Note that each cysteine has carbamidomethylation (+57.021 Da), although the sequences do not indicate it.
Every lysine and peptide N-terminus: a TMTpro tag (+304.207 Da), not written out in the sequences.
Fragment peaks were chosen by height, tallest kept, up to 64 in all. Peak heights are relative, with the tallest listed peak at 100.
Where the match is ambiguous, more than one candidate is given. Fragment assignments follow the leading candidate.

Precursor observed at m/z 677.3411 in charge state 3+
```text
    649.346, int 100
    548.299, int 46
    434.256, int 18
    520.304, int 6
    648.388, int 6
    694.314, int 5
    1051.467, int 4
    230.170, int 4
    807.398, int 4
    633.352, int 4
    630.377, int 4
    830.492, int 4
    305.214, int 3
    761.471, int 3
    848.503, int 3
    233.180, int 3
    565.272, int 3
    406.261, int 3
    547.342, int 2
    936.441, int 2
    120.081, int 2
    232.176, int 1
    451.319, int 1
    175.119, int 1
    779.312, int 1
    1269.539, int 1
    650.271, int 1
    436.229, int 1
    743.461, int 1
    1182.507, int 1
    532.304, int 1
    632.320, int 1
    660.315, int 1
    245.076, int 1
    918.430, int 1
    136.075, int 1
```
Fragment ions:
434.256 b1
648.388 b3
694.314 y5
1051.467 y8
807.398 y6
630.377 b3-H2O
830.492 b5-H2O
305.214 cleaved tag
761.471 b4
848.503 b5
565.272 y4
406.261 a1
547.342 b2
936.441 y7
120.081 Imm-F
175.119 y1
1269.539 y10
436.229 y3
743.461 b4-H2O
1182.507 y9
918.430 y7-H2O
Plausible peptides:
1. ELTLSMDELEENFR | high
Theoretical neutral mass: 2028.9999 Da | Mass error: +0.8 ppm | Intensity explained: 30% | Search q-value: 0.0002 | Observed mass: 2029.001 Da

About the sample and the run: The sample is from Rattus norvegicus. Sample conditions: material: hippocampus; time: aged (70 weeks old at start); tmt mix: ethanol gavage and water gavage rats; fraction: 16. The proteins were cleaved with trypsin. Note that the instrument was Q Exactive HF.